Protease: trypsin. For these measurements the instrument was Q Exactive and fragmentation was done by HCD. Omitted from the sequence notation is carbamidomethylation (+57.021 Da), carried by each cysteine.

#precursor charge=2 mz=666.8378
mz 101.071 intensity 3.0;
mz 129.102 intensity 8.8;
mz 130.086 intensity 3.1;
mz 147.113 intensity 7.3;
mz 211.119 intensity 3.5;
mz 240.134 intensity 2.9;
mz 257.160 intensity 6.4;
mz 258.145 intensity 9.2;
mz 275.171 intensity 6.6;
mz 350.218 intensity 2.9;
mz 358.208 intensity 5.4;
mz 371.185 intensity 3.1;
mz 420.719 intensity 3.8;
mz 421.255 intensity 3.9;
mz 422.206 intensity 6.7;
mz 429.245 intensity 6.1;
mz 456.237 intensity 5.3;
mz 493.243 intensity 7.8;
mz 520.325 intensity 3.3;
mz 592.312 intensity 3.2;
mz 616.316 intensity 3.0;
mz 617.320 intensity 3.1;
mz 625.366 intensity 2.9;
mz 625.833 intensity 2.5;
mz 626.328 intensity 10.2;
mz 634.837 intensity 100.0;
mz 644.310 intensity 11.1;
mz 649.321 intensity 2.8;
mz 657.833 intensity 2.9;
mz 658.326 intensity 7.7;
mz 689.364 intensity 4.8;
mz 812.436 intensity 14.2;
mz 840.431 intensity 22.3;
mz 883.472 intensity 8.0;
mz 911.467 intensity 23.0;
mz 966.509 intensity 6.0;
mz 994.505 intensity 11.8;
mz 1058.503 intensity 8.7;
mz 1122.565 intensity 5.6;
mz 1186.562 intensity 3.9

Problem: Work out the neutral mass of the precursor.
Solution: With 1.00728 as the proton mass, (m/z − 1.00728) × 2 = 1331.661 Da.

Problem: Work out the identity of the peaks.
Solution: 147.113 is y1 +K | 275.171 is y2 +Q | 422.206 is y3 +M[+15.9949] | 493.243 is y4 +A | 592.312 is y5 +V | 689.364 is y6 +P | 644.310 is b7 | 371.185 is b8++ +P | 840.431 is b9 +V | 420.719 is b9++ | 911.467 is b10 +A | 456.237 is b10++ | 1058.503 is b11 +M[+15.9949] | 1186.562 is b12 +Q | 129.102 is y1-H2O | 130.086 is y1-NH3 | 257.160 is y2-H2O | 258.145 is y2-NH3 | 358.208 is y3-CH4SO | 429.245 is y4-CH4SO | 625.366 is y6-CH4SO | 211.119 is b2-NH3 | 994.505 is b11-CH4SO | 1122.565 is b12-CH4SO | 616.316 is a7 | 812.436 is a9 | 883.472 is a10 | 634.837 is prec-CH4SO++ | 657.833 is prec-H2O++ | 658.326 is prec-NH3++ | 101.071 is Imm-Q

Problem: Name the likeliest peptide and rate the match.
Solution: ARGQGSSPVAM[+15.9949]QK
Confidence: confident, 99%

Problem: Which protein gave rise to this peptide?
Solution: Vinculin (VCL, P18206), residues 340 to 352.